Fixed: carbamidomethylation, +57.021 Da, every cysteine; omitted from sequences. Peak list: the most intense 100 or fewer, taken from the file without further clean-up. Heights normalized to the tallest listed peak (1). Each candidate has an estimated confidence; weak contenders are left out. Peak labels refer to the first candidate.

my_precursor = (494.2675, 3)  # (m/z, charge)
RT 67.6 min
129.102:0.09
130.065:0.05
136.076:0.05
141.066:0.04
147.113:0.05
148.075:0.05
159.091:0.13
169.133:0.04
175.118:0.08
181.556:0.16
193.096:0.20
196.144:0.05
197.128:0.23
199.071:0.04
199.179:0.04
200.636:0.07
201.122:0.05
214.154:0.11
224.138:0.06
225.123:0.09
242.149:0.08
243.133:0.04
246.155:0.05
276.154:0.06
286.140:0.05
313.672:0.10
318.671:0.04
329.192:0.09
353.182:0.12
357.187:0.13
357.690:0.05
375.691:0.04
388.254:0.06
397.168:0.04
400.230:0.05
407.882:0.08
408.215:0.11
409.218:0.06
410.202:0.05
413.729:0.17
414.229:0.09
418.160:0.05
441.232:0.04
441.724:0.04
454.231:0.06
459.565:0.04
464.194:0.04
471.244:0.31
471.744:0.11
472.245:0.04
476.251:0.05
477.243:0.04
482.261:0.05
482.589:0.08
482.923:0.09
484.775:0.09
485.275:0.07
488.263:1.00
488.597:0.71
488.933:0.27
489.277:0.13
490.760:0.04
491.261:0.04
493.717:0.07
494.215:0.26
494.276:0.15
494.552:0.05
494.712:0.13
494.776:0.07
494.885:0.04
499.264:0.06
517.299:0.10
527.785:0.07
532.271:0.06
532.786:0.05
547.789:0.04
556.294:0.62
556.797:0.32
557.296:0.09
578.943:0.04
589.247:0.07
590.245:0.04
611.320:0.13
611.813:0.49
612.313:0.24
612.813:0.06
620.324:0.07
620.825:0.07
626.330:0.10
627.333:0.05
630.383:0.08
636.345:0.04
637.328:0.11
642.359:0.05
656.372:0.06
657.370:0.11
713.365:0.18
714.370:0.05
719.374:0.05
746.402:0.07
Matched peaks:
175.118: y1
489.277: y4
626.330: y5
313.672: y5^2
713.365: y6
357.187: y6^2
413.729: y7^2
471.244: y8^2
527.785: y9^2
556.294: y10^2
620.324: y11^2
242.149: b2
611.320: y11-H2O^2
611.813: y11-NH3^2
224.138: b2-H2O
225.123: b2-NH3
353.182: b3-NH3
410.202: b4-NH3
637.328: b6-H2O
214.154: a2
488.263: precursor-H2O^3
201.122: int LS
286.140: int GLD
357.690: y6^2 iso1
414.229: y7^2 iso1
471.744: y8^2 iso1
472.245: y8^2 iso2
488.597: precursor-H2O^3 iso1
488.933: precursor-H2O^3 iso2
556.797: y10^2 iso1
557.296: y10^2 iso2
612.313: y11-NH3^2 iso1
612.813: y11-NH3^2 iso2
620.825: y11^2 iso1
627.333: y5 iso1
714.370: y6 iso1
Proposed peptides:
1. QLQGLDLSHNSLR | 99%
Mods: none | Mass error: +0.9 ppm | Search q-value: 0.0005 | From protein: Monocyte differentiation antigen CD14 (Cd14, P10810) | Residues: 246-258 | Species: Mus musculus | Specificity: one end was not made by the enzyme

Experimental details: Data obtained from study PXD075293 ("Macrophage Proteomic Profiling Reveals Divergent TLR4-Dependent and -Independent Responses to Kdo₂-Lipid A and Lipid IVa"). Source species: Mus musculus. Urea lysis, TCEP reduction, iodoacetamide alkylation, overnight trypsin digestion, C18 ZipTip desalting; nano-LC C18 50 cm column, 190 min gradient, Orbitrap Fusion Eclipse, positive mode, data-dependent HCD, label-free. The sample: strain: immortalized bone-marrow-derived macrophages (iBMDM); material: cells; genotype: wild type; treatment: Pam3CSK4 priming then transfected Kdo2-lipid A (double stimulation); time: 6 h priming then 24 h transfection. Proteolytic enzyme: trypsin. The method of fragmentation was HCD.